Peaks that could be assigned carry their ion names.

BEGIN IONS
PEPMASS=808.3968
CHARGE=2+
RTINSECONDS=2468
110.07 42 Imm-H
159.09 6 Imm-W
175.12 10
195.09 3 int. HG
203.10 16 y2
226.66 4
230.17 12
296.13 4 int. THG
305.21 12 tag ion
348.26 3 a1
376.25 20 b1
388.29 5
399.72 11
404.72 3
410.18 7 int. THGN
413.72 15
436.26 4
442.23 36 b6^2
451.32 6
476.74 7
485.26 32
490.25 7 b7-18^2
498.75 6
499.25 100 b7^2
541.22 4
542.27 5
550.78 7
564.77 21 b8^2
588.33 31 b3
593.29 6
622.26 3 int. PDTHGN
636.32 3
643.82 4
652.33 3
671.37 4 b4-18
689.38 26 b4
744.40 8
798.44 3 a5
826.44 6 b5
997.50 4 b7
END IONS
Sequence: [+304.2071]-APDTHGNMWVPS, 0.99
Modified residues: a TMTpro tag on the N-terminus | Elemental formula: C65[13C]7H107N17[15N]2O21S | Precursor mass error: +0.3 ppm | Cleavages seen: 8 of 11 | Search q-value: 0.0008 | Protein's organism: Homo sapiens | Order not shown by the fragments: P2-D3, W9-V10, P11-S12

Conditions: Species of origin: Homo sapiens. Conditions of this sample: strain: LNCaP; material: nuclear lysate. Digestion of the proteins employed trypsin. Acquisition details: instrument Orbitrap Exploris 480, fragmentation HCD.